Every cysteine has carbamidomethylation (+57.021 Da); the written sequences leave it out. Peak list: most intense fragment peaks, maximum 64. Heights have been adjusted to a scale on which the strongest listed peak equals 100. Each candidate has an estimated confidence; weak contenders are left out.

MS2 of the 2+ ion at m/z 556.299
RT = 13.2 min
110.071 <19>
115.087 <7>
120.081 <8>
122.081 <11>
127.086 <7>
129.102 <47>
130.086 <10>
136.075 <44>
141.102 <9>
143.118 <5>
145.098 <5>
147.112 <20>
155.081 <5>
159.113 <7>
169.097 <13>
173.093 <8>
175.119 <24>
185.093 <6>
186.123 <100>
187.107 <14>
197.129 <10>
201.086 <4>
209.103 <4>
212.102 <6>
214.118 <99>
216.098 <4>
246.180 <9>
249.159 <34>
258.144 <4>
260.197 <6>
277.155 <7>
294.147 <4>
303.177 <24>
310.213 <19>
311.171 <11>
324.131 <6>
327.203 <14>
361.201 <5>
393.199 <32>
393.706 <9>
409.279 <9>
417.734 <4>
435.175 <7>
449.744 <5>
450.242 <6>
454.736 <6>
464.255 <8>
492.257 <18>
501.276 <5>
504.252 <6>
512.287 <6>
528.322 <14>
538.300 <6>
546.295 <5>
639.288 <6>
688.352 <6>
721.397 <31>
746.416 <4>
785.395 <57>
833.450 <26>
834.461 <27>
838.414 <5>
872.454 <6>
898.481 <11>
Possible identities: {"NVIPSHAVM(ox)K": "99%"}
PTMs: oxidation on M9 | Molecular formula: C48H82N14O14S | Explained intensity: 55% | Neutral mass: 1110.583 Da | Order not fixed by the main ion series: N1-V2, S5-H6, A7-V8
Ions assigned: 110.071 = immonium H; 129.102 = y1-H2O+; 130.086 = y1-NH3+; 147.112 = y1+; 185.093 = internal-PS; 186.123 = a2+; 209.103 = internal-HA; 214.118 = b2+; 294.147 = y2+; 310.213 = internal-VIP; 327.203 = b3+; 361.201 = y7-CH4SO++; 393.199 = y7++; 449.744 = y8++; 450.242 = y8++ iso1; 464.255 = y4+; 492.257 = internal-PSHAV; 639.288 = internal-PSHAVM(ox); 688.352 = y6+; 721.397 = y7-CH4SO+; 785.395 = y7+; 898.481 = y8+

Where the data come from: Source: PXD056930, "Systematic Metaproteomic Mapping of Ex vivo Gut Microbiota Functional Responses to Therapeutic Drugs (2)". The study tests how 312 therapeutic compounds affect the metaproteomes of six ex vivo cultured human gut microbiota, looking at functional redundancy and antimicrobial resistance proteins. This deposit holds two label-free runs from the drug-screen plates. The sample: organism: human gut metagenome; material: feces (ex vivo cultured gut microbiota). Protein digestion was performed with trypsin. Data were collected with HCD fragmentation on Orbitrap Exploris 480.